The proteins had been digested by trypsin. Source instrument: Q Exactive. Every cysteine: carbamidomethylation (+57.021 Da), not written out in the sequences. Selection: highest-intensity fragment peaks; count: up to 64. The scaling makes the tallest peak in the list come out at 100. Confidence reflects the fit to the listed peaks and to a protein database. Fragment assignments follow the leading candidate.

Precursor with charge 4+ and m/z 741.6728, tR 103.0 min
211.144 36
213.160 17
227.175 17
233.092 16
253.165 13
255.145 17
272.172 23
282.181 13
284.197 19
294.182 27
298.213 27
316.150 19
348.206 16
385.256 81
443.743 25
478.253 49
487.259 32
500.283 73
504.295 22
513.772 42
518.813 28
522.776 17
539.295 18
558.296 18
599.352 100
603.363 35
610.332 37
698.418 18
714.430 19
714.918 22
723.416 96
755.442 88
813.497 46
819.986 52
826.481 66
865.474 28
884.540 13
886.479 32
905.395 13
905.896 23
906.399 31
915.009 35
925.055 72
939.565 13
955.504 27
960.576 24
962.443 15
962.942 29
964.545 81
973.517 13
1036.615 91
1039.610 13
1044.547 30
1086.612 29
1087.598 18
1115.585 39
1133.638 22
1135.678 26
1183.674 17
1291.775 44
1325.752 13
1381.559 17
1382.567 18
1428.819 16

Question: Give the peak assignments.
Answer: 272.172: y2, 385.256: y3, 500.283: y4, 599.352: y5, 698.418: y6, 755.442: y7, 826.481: y8, 939.565: y9, 1036.615: y10, 518.813: y10^2, 1135.678: y11, 1291.775: y13, 714.918: y14^2, 819.986: y16^2, 925.055: y18^2, 960.576: y19^2, 1039.610: y21^2, 539.295: b5, 610.332: b6, 723.416: b7, 886.479: b8, 443.743: b8^2, 973.517: b9, 487.259: b9^2, 1044.547: b10, 522.776: b10^2, 1115.585: b11, 558.296: b11^2, 865.474: b17^2, 915.009: b18^2, 964.545: b19^2, 1133.638: b23^2, 255.145: y2-17, 253.165: b2-17, 955.504: b9-18, 478.253: b9-18^2, 513.772: b10-18^2, 1087.598: a11, 211.144: PL internal, 282.181: APL internal, 348.206: PLH internal, 504.295: PLHGV internal, 603.363: PLHGVV internal

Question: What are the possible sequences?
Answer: LRPGDALYSAAPLPLHGVVPLAGVVDLPR
Match confidence: 90%
Could also be: none in contention

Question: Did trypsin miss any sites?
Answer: No, none.

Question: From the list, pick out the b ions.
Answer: b5, b6, b7, b8, b9, b10, b11, b17, b18, b19 and b23.

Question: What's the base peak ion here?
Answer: m/z 599.352: y5, the last 5 residues (VDLPR), charge 1+.